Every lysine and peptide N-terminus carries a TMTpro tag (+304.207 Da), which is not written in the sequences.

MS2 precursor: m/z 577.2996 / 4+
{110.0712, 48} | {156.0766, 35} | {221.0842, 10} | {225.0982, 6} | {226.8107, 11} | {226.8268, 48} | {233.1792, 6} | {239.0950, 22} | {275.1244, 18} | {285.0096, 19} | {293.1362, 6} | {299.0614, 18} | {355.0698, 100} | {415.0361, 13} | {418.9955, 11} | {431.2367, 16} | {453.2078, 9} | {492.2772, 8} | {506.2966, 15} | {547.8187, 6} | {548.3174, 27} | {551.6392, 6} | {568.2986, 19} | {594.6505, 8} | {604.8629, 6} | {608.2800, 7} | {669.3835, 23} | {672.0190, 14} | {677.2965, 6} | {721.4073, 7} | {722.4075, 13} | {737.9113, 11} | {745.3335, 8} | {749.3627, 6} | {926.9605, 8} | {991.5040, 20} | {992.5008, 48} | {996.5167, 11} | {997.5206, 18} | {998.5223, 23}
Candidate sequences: {"KNEDIEHSHTVDHH": "99%"}
Mods: only the fixed ones | Molecular formula: C86[13C]14H154N26[15N]4O32 | Calculated mass: 2305.1697 Da | Precursor mass error: -0.2 ppm | Intensity explained: 34% | Cleavages seen: 8 of 13
Assigned peaks: 156.08: y1, 293.14: y2, 608.28: y5, 745.33: y6, 548.32: b4^2, 604.86: b5^2, 669.38: b6^2, 737.91: b7^2, 492.28: b7^3, 672.02: b12^3, 275.12: y2-H2O, 998.52: b12-H2O^2, 453.21: internal-HTVD, 110.07: H immonium

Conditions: Proteins were subjected to digestion with trypsin. Source instrument: Orbitrap Fusion Lumos.